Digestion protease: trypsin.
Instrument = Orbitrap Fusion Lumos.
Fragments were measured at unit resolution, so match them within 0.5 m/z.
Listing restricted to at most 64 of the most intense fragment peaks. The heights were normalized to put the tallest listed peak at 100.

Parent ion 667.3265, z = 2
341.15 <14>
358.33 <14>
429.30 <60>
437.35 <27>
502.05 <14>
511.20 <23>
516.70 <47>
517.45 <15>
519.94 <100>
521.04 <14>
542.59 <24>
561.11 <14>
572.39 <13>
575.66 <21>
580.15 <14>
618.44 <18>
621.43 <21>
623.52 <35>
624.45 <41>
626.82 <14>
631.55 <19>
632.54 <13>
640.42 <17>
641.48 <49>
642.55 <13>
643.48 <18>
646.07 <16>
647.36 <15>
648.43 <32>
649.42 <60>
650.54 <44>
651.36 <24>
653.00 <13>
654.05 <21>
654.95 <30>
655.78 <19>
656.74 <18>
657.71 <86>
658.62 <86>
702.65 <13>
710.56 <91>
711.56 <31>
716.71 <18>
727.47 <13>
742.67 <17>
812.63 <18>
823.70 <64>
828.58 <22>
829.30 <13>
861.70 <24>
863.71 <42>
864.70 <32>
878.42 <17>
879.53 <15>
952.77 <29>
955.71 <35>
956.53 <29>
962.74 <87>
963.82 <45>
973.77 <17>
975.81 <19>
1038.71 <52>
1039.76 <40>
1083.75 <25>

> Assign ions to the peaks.
437.35 [y3 +VYR] | 623.52 [y5 +SV] | 710.56 [y6 +S] | 823.70 [y7 +L] | 952.77 [y8 +E] | 1083.75 [y9 +M] | 542.59 [y9^2] | 511.20 [b4] | 624.45 [b5 +L] | 711.56 [y6 13C]

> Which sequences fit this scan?
YSMELSSVVYR
ID confidence: very strong

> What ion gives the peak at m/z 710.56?
That peak, m/z 710.56, is y6: the last 6 residues (SSVVYR), charge 1+.

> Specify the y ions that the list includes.
y3, y5, y6, y7, y8 and y9.

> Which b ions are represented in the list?
b4 and b5.

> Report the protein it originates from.
Lipoxygenase (SELMODRAFT_170977, D8RF95), residues 564 to 574 (not unique: other genes encoding it, 1).